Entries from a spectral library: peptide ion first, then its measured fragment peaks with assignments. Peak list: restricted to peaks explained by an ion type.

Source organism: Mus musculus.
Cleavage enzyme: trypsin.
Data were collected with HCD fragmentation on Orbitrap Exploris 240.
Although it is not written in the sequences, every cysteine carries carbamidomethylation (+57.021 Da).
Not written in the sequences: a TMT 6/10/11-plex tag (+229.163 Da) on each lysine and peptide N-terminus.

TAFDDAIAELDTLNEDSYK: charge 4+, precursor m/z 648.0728
(120.08, 16%)(F immonium) (136.07, 18%)(Y immonium)
(173.09, 11%)(AE-28 internal) (187.14, 7%)(TL-28 internal)
(197.12, 5%)(TL-18 internal) (201.08, 9%)(AE internal)
(215.14, 8%)(TL internal) (217.08, 9%)(DT internal)
(229.11, 5%)(LD internal) (230.17, 16%)(tag ion)
(244.09, 5%)(NE internal) (312.15, 7%)(LDT-18 internal)
(314.17, 7%)(IAE internal) (330.16, 5%)(LDT internal)
(331.22, 4%)(b1) (340.14, 5%)(ELD-18 internal)
(358.15, 7%)(ELD internal) (376.27, 58%)(y1)
(402.25, 11%)(b2) (429.19, 4%)(AELD internal)
(539.33, 28%)(y2) (549.28, 4%)(y7^2+)
(549.32, 14%)(b3) (626.36, 30%)(y3)
(664.34, 18%)(b4) (723.37, 8%)(y4-18)
(741.39, 21%)(y4) (779.36, 100%)(b5)
(850.40, 98%)(b6) (870.43, 10%)(y5)
(963.48, 14%)(b7) (966.45, 4%)(y6-18)
(984.47, 12%)(y6) (1034.51, 4%)(b8)
(1080.52, 4%)(y7-17)
Confidence: 99%

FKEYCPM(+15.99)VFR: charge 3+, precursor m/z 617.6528
(112.09, 6%)(R-17 immonium) (120.08, 24%)(F immonium)
(133.04, 13%)(C(cam) immonium) (136.07, 9%)(Y immonium)
(158.09, 9%)(y1-17) (175.12, 42%)(y1)
(230.17, 56%)(tag ion) (305.16, 12%)(y2-17)
(322.18, 7%)(y2) (349.24, 6%)(a1)
(377.23, 7%)(b1) (421.25, 7%)(y3)
(432.27, 30%)(b3^2+) (513.80, 36%)(b4^2+)
(593.81, 73%)(b5^2+) (596.32, 100%)(prec-64^3+)
(601.34, 31%)(y5-64) (642.34, 9%)(b6^2+)
(715.85, 7%)(b7^2+) (761.36, 13%)(y6-64)
(924.42, 19%)(y7-64) (1053.46, 12%)(y8-64)
(1186.61, 6%)(b5)
Confidence: 99%

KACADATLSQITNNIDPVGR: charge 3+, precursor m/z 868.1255
(169.13, 5%)(PV-28 internal) (175.12, 8%)(y1)
(197.13, 4%)(PV internal) (215.14, 2%)(TL internal)
(216.09, 6%)(SQ internal) (230.17, 10%)(tag ion)
(232.14, 5%)(y2) (294.21, 3%)(b1^2+)
(409.75, 3%)(b3^2+) (410.25, 5%)(y4-18)
(411.23, 7%)(y4-17) (428.25, 100%)(y4)
(502.78, 66%)(b5^2+) (526.25, 2%)(y5-17)
(538.29, 28%)(b6^2+) (543.28, 5%)(y5)
(579.81, 14%)(b7-18^2+) (587.42, 5%)(b1)
(588.82, 43%)(b7^2+) (636.35, 6%)(b8-18^2+)
(645.36, 18%)(b8^2+) (656.36, 2%)(y6)
(658.46, 3%)(b2) (679.87, 16%)(b9-18^2+)
(688.87, 13%)(b9^2+) (743.89, 9%)(b10-18^2+)
(752.90, 11%)(b10^2+) (770.40, 11%)(y7)
(884.44, 5%)(y8) (889.52, 3%)(b4)
(985.49, 14%)(y9) (1004.54, 11%)(b5)
(1075.58, 7%)(b6) (1098.57, 7%)(y10)
(1148.63, 3%)(a7) (1176.62, 8%)(b7)
(1226.63, 4%)(y11) (1289.71, 3%)(b8)
(1313.66, 8%)(y12) (1358.73, 3%)(b9-18)
(1376.74, 3%)(b9)
Confidence: 99%

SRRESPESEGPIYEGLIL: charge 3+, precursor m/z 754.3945
(132.10, 8%)(y1) (136.07, 58%)(Y immonium)
(187.07, 4%)(EG internal) (230.17, 3%)(tag ion)
(245.18, 17%)(y2) (265.11, 6%)(YE-28 internal)
(293.11, 11%)(YE internal) (350.13, 14%)(YEG internal)
(527.77, 3%)(b7-17^2+) (536.28, 12%)(b7^2+)
(571.29, 3%)(b8-17^2+) (629.39, 7%)(b3)
(635.31, 5%)(b9-18^2+) (635.81, 8%)(b9-17^2+)
(644.32, 23%)(b9^2+) (663.82, 4%)(b10-18^2+)
(664.32, 14%)(b10-17^2+) (672.83, 50%)(b10^2+)
(712.35, 3%)(b11-18^2+) (712.84, 12%)(b11-17^2+)
(721.35, 21%)(b11^2+) (768.89, 4%)(b12-18^2+)
(769.38, 16%)(b12-17^2+) (777.89, 64%)(b12^2+)
(850.91, 8%)(b13-17^2+) (859.42, 24%)(b13^2+)
(914.94, 3%)(b14-18^2+) (915.43, 14%)(b14-17^2+)
(923.95, 38%)(b14^2+) (943.45, 7%)(b15-18^2+)
(943.94, 28%)(b15-17^2+) (952.45, 100%)(b15^2+)
(1009.00, 9%)(b16^2+) (1054.53, 3%)(b7-17)
(1071.55, 3%)(b7) (1270.60, 3%)(b9-17)
(1327.62, 4%)(b10-17)
Confidence: 99%

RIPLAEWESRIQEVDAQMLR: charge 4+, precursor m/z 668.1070
(112.09, 14%)(R-17 immonium) (158.09, 18%)(y1-17)
(159.09, 38%)(W immonium) (175.12, 67%)(y1)
(193.64, 25%)(b1^2+) (230.17, 21%)(tag ion)
(271.17, 13%)(y2-17) (355.24, 12%)(b4^2+)
(386.26, 12%)(b1) (390.76, 17%)(b5^2+)
(419.24, 11%)(y3) (455.28, 34%)(b6^2+)
(482.32, 79%)(b2-17) (489.94, 11%)(b10^3+)
(547.29, 13%)(y4) (548.32, 18%)(b7^2+)
(612.84, 41%)(b8^2+) (618.33, 100%)(y5)
(656.36, 13%)(b9^2+) (663.85, 14%)(prec-17^4+)
(684.70, 78%)(b15^3+) (692.45, 21%)(b4-17)
(708.38, 10%)(b16^3+) (723.37, 42%)(y12^2+)
(725.89, 35%)(b10-17^2+) (733.35, 42%)(y6)
(751.06, 11%)(b17^3+) (787.89, 22%)(y13^2+)
(788.39, 24%)(y13^2+ M+1) (832.42, 38%)(y7)
(880.93, 39%)(y14^2+) (892.53, 12%)(b6-17)
(909.56, 18%)(b6) (945.45, 17%)(y15^2+)
(945.95, 24%)(y15^2+ M+1) (961.46, 20%)(y8)
(980.96, 20%)(y16^2+) (981.47, 31%)(y16^2+ M+1)
(1026.54, 31%)(b15^2+) (1062.06, 12%)(b16^2+)
(1072.49, 12%)(y9-17) (1089.52, 17%)(y9)
(1126.09, 11%)(b17^2+) (1202.60, 15%)(y10)
Confidence: 99%

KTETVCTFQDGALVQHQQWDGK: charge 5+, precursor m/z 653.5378
(110.07, 15%)(H immonium) (120.08, 100%)(F immonium)
(133.04, 10%)(C(cam) immonium) (159.09, 8%)(W immonium)
(173.05, 4%)(DG internal) (230.17, 9%)(tag ion)
(242.15, 4%)(GAL internal) (244.09, 18%)(QD internal)
(266.12, 11%)(QH internal) (357.17, 6%)(DGAL internal)
(376.27, 4%)(y1) (394.18, 6%)(QHQ internal)
(409.26, 15%)(b3^2+) (433.29, 45%)(y2)
(450.77, 8%)(b4-18^2+) (459.78, 56%)(b4^2+)
(509.31, 53%)(b5^2+) (548.32, 28%)(y3)
(564.28, 19%)(y7^2+) (589.33, 69%)(b6^2+)
(619.31, 10%)(y8-18^2+) (628.31, 4%)(y8^2+)
(630.84, 47%)(b7-18^2+) (639.85, 66%)(b7^2+)
(677.84, 9%)(y9^2+) (704.38, 7%)(b8-18^2+)
(713.38, 14%)(b8^2+) (734.39, 42%)(y4)
(777.41, 5%)(b9^2+) (798.41, 8%)(y12^2+)
(834.92, 6%)(b10^2+) (844.44, 5%)(y5-18)
(845.42, 8%)(y5-17) (855.93, 9%)(y13^2+)
(862.45, 26%)(y5) (911.44, 6%)(y14-17^2+)
(918.55, 5%)(b4) (973.48, 11%)(y6-17)
(990.50, 21%)(y6) (1017.62, 6%)(b5)
(1127.56, 15%)(y7) (1238.59, 4%)(y8-17)
(1255.61, 8%)(y8)
Confidence: 99%